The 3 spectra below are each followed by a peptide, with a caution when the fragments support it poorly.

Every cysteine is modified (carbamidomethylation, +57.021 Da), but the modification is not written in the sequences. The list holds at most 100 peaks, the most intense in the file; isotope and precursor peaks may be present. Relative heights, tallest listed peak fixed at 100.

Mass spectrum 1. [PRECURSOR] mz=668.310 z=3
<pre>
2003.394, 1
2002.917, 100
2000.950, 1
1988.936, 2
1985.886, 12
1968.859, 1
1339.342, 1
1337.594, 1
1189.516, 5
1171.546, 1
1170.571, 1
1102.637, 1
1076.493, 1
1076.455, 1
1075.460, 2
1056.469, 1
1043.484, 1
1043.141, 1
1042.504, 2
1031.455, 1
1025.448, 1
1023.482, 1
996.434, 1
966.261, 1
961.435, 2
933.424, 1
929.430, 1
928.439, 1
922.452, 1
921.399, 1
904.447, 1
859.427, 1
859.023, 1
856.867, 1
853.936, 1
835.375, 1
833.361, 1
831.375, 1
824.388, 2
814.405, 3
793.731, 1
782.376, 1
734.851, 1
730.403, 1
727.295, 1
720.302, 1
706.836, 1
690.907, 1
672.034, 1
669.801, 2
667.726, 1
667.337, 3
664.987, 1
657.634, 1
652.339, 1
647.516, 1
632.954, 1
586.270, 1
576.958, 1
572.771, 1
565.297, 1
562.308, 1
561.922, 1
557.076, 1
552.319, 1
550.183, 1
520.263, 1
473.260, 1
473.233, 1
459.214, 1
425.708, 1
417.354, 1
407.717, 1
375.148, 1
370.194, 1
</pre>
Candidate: DCHHLGIQNNFDYK[hydroxyisobutyryl]R
Chance of being right: 0.40
Peaks accounted for:
y3	552.319
y5	814.405
y6	928.439
y7	1042.504
y8	1170.571
b4	550.183
b7	833.361
b8	961.435
b9	1075.460
b10	1189.516
y7-NH3	1025.448
parent	2002.917
b9 isotope	1076.455

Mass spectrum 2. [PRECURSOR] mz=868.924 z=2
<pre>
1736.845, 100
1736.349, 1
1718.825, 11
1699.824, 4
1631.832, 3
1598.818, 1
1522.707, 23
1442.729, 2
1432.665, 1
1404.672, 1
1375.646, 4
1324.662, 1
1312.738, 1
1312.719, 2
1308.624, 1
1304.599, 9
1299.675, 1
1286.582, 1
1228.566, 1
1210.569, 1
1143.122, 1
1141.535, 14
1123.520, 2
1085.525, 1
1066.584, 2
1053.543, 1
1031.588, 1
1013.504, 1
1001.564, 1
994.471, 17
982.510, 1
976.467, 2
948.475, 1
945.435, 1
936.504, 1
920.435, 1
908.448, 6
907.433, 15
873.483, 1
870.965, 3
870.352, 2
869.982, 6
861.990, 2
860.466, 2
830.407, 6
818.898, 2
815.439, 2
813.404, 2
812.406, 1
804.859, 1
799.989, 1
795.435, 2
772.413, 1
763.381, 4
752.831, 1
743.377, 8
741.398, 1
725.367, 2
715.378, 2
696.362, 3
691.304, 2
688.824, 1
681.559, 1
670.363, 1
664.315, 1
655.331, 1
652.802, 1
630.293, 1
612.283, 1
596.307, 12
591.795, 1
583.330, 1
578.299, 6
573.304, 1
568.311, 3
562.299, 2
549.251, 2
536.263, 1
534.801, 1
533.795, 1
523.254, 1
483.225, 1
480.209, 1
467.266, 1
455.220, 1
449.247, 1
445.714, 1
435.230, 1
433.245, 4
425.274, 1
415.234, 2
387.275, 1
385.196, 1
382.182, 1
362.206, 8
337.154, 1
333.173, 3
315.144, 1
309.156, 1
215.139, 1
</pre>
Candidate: TIFAYFSGSK[hydroxyisobutyryl]DTEGK
Chance of being right: 0.90
Calculated mass: 1735.8305 Da; Matched intensity: 70%; Bonds covered: 9 of 14; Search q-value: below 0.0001
Peaks accounted for:
y3	333.173
y5	549.251
y6	763.381
y8	907.433
y9	994.471
y10	1141.535
y11	1304.599
y11++	652.802
y12	1375.646
y13	1522.707
b2	215.139
b3	362.206
b4	433.245
b5	596.307
b6	743.377
b7	830.407
b12	1404.672
y8-NH3++	445.714
y9-H2O	976.467
y10-H2O	1123.520
b4-H2O	415.234
b5-H2O	578.299
b6-H2O	725.367
b7-H2O	812.406
b11-NH3	1286.582
a5	568.311
a6	715.378
parent	1736.845

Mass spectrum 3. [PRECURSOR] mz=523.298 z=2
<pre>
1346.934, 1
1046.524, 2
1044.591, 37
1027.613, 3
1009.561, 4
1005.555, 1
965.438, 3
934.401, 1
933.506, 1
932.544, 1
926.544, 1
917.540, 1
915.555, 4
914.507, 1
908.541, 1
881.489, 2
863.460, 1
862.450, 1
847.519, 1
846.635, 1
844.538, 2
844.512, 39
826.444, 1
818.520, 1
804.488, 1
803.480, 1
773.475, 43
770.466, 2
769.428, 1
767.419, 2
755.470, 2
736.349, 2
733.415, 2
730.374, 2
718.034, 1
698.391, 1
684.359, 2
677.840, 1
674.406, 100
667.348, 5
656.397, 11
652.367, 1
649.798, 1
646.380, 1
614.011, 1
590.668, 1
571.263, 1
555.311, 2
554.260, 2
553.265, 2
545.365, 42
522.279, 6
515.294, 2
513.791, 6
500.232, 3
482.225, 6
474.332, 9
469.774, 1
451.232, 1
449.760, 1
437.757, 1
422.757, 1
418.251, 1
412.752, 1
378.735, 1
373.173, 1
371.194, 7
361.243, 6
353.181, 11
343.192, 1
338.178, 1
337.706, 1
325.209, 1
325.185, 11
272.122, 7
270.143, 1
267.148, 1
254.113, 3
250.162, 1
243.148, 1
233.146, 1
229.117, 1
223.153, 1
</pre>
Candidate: KNEEALKK[hydroxyisobutyryl]
Chance of being right: 0.80
Runners-up: KNEEALK[hydroxyisobutyryl]K - 0.10
These differ only in where the modification sits.
Peaks accounted for, taking the likeliest candidate:
y1	233.146
y2	361.243
y3	474.332
y4	545.365
y5	674.406
y5++	337.706
b2	243.148
y5-H2O	656.397
b5-H2O	554.260
b6-H2O	667.348

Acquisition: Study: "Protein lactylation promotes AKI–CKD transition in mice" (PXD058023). The material is from Mus musculus. The study asks whether protein lactylation drives the transition from acute kidney injury to chronic kidney disease in mice. Severe and moderate ischemic AKI models (35 or 25 min bilateral renal ischemia) were compared, and the lactylome of kidney tissue was profiled over time after injury. enzyme=trypsin. Acquisition was done on timsTOF Pro. Charge deconvolution was applied to those fragments whose charge was readable.